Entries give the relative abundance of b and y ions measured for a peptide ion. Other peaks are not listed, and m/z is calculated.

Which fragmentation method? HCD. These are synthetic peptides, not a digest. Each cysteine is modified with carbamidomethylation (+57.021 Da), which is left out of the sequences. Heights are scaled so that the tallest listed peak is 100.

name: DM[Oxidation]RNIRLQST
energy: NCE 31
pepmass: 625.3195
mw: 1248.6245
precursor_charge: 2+
peak_list:
  567.806: 100  # y9^2+
  831.468: 5  # y7
  494.288: 5  # y8^2+
  207.098: 4  # y2
  604.341: 3  # y5
  717.425: 3  # y6
  565.790: 2  # b9^2+
  120.066: 2  # y1
  458.245: 2  # b7^2+
  401.703: 1  # b6^2+
  335.156: 1  # y3
  419.171: 1  # b3
  448.240: 1  # y4
  646.298: 1  # b5
  263.070: 1  # b2
  533.214: 1  # b4

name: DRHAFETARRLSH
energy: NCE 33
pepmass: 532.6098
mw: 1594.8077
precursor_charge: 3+
peak_list:
  156.077: 100  # y1
  662.847: 34  # y11^2+
  420.744: 30  # y7^2+
  594.318: 23  # y10^2+
  756.342: 11  # b6
  272.135: 8  # b2
  378.675: 7  # b6^2+
  720.876: 7  # b12^2+
  480.231: 7  # b4
  558.799: 6  # y9^2+
  243.109: 5  # y2
  240.619: 3  # b4^2+

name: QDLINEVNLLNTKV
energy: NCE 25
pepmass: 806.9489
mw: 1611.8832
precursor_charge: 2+
peak_list:
  1143.637: 100  # y10
  357.177: 84  # b3
  461.272: 52  # y4
  801.483: 49  # y7
  244.093: 47  # b2
  900.551: 40  # y8
  1256.721: 32  # y11
  574.356: 30  # y5
  470.261: 30  # b4
  1029.594: 29  # y9
  246.181: 21  # y2
  347.229: 19  # y3
  1369.805: 14  # y12
  687.440: 13  # y6
  1039.542: 9  # b9
  812.415: 9  # b7
  1152.626: 8  # b10
  584.304: 8  # b5
  713.346: 7  # b6
  748.409: 4  # b13^2+
  628.864: 4  # y11^2+
  926.458: 3  # b8
  1266.669: 3  # b11
  572.322: 3  # y10^2+
  1367.717: 3  # b12
  1484.832: 2  # y13

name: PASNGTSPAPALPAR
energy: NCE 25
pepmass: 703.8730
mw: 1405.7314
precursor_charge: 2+
peak_list:
  792.473: 100  # y8
  879.505: 51  # y9
  343.209: 49  # y3
  624.383: 36  # y6
  169.097: 24  # b2
  1037.574: 21  # y11
  256.129: 19  # b3
  980.552: 18  # y10
  370.172: 18  # b4
  615.273: 18  # b7
  1238.649: 17  # y13
  528.241: 17  # b6
  1064.537: 15  # b12
  619.828: 15  # y13^2+
  783.363: 14  # b9
  1151.617: 12  # y12
  175.119: 9  # y1
  456.293: 9  # y4
  951.453: 7  # b11
  655.347: 5  # y14^2+
  1309.686: 4  # y14
  427.194: 4  # b5

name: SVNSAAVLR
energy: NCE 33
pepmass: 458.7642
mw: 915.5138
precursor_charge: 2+
peak_list:
  730.421: 100  # y7
  458.309: 33  # y4
  616.378: 32  # y6
  529.346: 24  # y5
  187.108: 21  # b2
  175.119: 13  # y1
  387.271: 7  # y3
  288.203: 6  # y2
  301.151: 4  # b3
  388.183: 1  # b4
  829.489: 1  # y8
  308.692: 1  # y6^2+

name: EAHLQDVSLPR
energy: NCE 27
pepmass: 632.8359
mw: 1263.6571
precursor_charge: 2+
peak_list:
  532.796: 100  # y9^2+
  814.442: 50  # y7
  927.526: 39  # y8
  338.146: 37  # b3
  451.230: 19  # b4
  686.383: 18  # y6
  571.356: 14  # y5
  568.315: 14  # y10^2+
  272.172: 14  # y2
  472.288: 13  # y4
  175.119: 12  # y1
  694.315: 8  # b6
  793.384: 5  # b7
  385.256: 5  # y3
  579.289: 4  # b5

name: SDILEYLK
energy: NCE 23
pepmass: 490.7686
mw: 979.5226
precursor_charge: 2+
peak_list:
  665.387: 100  # y5
  778.471: 69  # y6
  203.066: 46  # b2
  552.303: 44  # y4
  316.150: 31  # b3
  389.739: 25  # y6^2+
  423.260: 11  # y3
  147.113: 9  # y1
  893.498: 8  # y7
  429.234: 6  # b4
  260.197: 4  # y2
  558.277: 3  # b5
  721.340: 3  # b6
  834.424: 2  # b7
  447.253: 1  # y7^2+
  333.197: 1  # y5^2+

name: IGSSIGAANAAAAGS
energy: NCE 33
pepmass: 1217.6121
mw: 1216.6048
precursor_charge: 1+
peak_list:
  842.437: 100  # b10
  345.177: 77  # b4
  657.357: 54  # b8
  258.145: 48  # b3
  771.400: 39  # b9
  913.474: 39  # b11
  171.113: 30  # b2
  586.320: 30  # b7
  458.261: 18  # b5
  515.282: 16  # b6
  984.511: 15  # b12
  376.183: 13  # y5
  234.108: 12  # y3
  305.146: 11  # y4
  163.071: 11  # y2
  447.220: 10  # y6

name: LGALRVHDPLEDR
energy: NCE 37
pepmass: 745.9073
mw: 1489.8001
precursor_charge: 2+
peak_list:
  629.325: 100  # y5
  862.489: 96  # b8
  175.119: 73  # y1
  290.146: 26  # y2
  242.150: 12  # b3
  431.748: 9  # b8^2+
  171.113: 8  # b2
  744.352: 5  # y6
  511.335: 5  # b5
  1316.696: 5  # b12
  980.480: 4  # y8
  480.275: 4  # b9^2+

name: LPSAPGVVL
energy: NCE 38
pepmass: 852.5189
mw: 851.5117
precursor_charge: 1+
peak_list:
  484.313: 100  # y5
  298.176: 72  # b3
  211.144: 59  # b2
  369.213: 56  # b4
  231.170: 33  # y2
  622.356: 15  # b7
  523.287: 14  # b6
  555.350: 9  # y6
  721.424: 5  # b8
  330.239: 3  # y3
  739.435: 3  # y8
  387.260: 3  # y4
  132.102: 1  # y1

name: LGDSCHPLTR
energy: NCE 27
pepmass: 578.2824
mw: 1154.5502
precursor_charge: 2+
peak_list:
  486.303: 100  # y4
  521.740: 61  # y9^2+
  670.261: 39  # b6
  623.362: 36  # y5
  435.716: 33  # y7^2+
  493.230: 32  # y8^2+
  783.393: 14  # y6
  870.425: 10  # y7
  175.119: 9  # y1
  276.167: 8  # y2
  985.452: 8  # y8
  1042.474: 8  # y9
  286.140: 8  # b3
  880.398: 6  # b8
  312.185: 5  # y5^2+
  373.172: 5  # b4
  533.202: 5  # b5
  171.113: 5  # b2
  389.251: 5  # y3
  392.200: 4  # y6^2+
  981.446: 4  # b9
  767.314: 2  # b7